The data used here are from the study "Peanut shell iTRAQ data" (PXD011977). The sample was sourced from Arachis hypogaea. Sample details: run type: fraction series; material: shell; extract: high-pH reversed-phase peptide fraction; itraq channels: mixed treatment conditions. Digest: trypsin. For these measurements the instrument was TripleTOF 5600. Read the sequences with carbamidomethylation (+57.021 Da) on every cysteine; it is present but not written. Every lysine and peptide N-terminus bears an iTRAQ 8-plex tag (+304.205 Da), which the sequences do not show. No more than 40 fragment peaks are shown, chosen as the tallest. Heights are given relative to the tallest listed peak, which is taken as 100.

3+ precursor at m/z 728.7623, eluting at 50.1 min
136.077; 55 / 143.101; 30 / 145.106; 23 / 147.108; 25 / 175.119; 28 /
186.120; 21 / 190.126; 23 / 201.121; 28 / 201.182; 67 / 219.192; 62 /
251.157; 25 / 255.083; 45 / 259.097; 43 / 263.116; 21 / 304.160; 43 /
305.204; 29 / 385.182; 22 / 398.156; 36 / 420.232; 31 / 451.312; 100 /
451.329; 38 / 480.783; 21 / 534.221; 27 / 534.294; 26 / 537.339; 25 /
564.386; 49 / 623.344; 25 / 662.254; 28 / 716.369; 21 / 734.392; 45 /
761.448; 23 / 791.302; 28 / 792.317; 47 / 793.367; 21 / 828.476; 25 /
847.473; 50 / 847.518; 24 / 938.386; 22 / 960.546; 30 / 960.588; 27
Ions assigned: Imm-Y 136.077, b1 420.232, y1 451.312, b4 734.392, b5 847.473
Best match: DNVTILIDGVLYIK - probable
Precursor error: -17.2 ppm
Intensity explained: 21%
Backbone bonds with an ion: 4 of 13
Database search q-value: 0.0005
Neutral mass: 2183.265 Da
Order not fixed by the main ion series: N2-T4, L6-I13